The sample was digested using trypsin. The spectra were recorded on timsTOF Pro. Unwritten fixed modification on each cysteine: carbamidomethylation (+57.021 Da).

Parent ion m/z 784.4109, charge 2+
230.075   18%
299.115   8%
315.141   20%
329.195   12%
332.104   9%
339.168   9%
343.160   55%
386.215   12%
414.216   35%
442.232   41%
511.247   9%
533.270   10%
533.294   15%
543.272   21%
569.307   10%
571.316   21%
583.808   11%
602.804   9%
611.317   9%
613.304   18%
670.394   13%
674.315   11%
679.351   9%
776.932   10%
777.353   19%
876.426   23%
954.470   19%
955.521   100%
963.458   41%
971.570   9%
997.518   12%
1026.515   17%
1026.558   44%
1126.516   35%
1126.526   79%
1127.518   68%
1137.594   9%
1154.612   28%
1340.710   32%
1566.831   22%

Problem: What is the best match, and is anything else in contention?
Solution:
1. GAVWQAGDIVEIGPR, firm

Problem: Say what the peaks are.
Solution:
- y3, 329.195
- b4, 414.216
- y11-NH3++, 569.307
- y5, 571.316
- b6, 613.304
- y6, 670.394
- y9, 955.521
- b10, 997.518
- y10, 1026.558
- y11-NH3, 1137.594
- y11, 1154.612
- y12, 1340.710
Another precursor seems to contribute: DNLVYSVDEMVQR, 2+, precursor 784.37. Ions: b3 343.160, b4 442.232, y6 777.353, y7 876.426, y8 963.458, y9 1126.526